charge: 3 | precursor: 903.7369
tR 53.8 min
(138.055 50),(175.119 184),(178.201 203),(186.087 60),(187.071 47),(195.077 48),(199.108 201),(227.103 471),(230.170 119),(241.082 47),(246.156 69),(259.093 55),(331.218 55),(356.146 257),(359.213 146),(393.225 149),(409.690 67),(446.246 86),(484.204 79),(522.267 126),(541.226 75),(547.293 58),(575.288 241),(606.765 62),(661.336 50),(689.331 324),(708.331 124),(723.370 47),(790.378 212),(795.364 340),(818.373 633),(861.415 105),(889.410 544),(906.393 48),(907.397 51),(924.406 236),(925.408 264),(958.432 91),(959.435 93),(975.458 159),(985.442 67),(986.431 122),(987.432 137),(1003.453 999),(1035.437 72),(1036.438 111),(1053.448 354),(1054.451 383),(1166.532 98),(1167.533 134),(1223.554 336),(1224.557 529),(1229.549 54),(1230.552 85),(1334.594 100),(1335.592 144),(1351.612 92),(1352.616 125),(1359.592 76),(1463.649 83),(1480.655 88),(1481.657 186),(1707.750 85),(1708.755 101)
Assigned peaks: 175.119 (y1 +R) | 246.156 (y2 +A) | 393.225 (y3 +F) | 522.267 (y4 +E) | 708.331 (y6 +GE) | 795.364 (y7 +S) | 924.406 (y8 +E) | 1053.448 (y9 +E) | 1166.532 (y10 +L) | 1223.554 (y11 +G) | 1351.612 (y12 +Q) | 1480.655 (y13 +E) | 359.213 (b1 +(+229.16)-E) | 446.246 (b2 +S) | 575.288 (b3 +E) | 689.331 (b4 +N) | 818.373 (b5 +E) | 889.410 (b6 +A) | 1003.453 (b7 +N) | 1229.549 (b9 +PE) | 906.393 (y8-H2O) | 1035.437 (y9-H2O) | 1334.594 (y12-NH3) | 985.442 (b7-H2O) | 986.431 (b7-NH3) | 331.218 (a1) | 547.293 (a3) | 661.336 (a4) | 790.378 (a5) | 861.415 (a6) | 975.458 (a7) | 186.087 (int(AN)) | 187.071 (int(GE)) | 199.108 (int(PE-CO)) | 227.103 (int(PE)) | 241.082 (int(EE-H2O)) | 259.093 (int(EE)) | 356.146 (int(PEE)) | 484.204 (int(PEEQ)) | 541.226 (int(PEEQG)) | 230.170 (whole tag) | 907.397 (y8-H2O M+1) | 925.408 (y8 M+1) | 987.432 (b7-NH3 M+1) | 1054.451 (y9 M+1) | 1167.533 (y10 M+1) | 1335.592 (y12-NH3 M+1) | 1352.616 (y12 M+1)
Suggested sequence: (+229.16)-ESENEANPEEQGLEESGEEFAR (prob. 99%)
Modified residues: a TMT 6/10/11-plex tag on the N-terminus
Molecular formula: C108[13C]4H170N29[15N]O48
Calculated monoisotopic mass: 2708.1888 Da
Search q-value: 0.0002
Protein match: Protein Noxp20 (Fam114a1, Q9D281)
Residues: 347-368
Organism: Mus musculus
Precursor neutral mass: 2708.189 Da
Stretches of unproven order: P8-E9, G17-E18

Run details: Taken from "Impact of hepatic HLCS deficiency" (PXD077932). The sample comes from Mus musculus. Digested with trypsin. Spectra were acquired by HCD fragmentation; the instrument was Orbitrap Fusion Lumos.